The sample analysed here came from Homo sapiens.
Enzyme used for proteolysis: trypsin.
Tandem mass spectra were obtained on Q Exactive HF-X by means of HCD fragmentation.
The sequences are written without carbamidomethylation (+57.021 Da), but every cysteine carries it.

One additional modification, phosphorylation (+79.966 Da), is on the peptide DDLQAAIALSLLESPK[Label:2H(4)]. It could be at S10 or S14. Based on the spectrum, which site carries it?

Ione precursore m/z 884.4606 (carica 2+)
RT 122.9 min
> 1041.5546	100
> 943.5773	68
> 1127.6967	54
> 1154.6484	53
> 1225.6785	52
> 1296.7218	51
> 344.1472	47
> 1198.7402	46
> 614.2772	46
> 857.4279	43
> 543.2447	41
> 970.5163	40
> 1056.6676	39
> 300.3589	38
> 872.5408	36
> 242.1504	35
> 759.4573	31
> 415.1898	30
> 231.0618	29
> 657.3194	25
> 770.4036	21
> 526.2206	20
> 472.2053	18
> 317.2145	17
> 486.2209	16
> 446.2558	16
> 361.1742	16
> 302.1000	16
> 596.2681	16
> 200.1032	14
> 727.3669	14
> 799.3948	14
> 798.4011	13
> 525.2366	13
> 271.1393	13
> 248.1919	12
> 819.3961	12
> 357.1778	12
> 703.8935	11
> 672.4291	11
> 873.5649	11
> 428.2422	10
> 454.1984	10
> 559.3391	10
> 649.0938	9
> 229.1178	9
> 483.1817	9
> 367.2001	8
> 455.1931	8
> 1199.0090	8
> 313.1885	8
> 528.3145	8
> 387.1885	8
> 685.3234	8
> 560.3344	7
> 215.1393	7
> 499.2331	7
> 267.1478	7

Placement on S14 fits y3 at 415.1898, y5 at 657.3194 and y6 at 770.4036; placement on S10 does not. Position of the modification: S14. Written out: DDLQAAIALSLLES[Phospho]PK[Label:2H(4)].

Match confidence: almost certain, 99%
Assignments: internal-QA at 200.1032 | internal-DL at 229.1178 | b2 at 231.0618 | internal-LQ at 242.1504 | y2 at 248.1919 | internal-QAA at 271.1393 | internal-LQA at 313.1885 | y3-H3PO4 at 317.2145 | b3 at 344.1472 | internal-DLQ at 357.1778 | y3 at 415.1898 | y4-H3PO4 at 446.2558 | b4-H2O at 454.1984 | b4 at 472.2053 | b5-H2O at 525.2366 | b5-NH3 at 526.2206 | b5 at 543.2447 | y5-H3PO4 at 559.3391 | b6-H2O at 596.2681 | b6 at 614.2772 | y5 at 657.3194 | y6-H3PO4 at 672.4291 | y13-H2O++ at 703.8935 | b7 at 727.3669 | y7-H3PO4 at 759.4573 | y6 at 770.4036 | b8 at 798.4011 | y7 at 857.4279 | y8-H3PO4 at 872.5408 | y9-H3PO4 at 943.5773 | y8 at 970.5163 | y9 at 1041.5546 | y10-H3PO4 at 1056.6676 | y11-H3PO4 at 1127.6967 | y10 at 1154.6484 | y12-H3PO4 at 1198.7402 | y11 at 1225.6785 | y12 at 1296.7218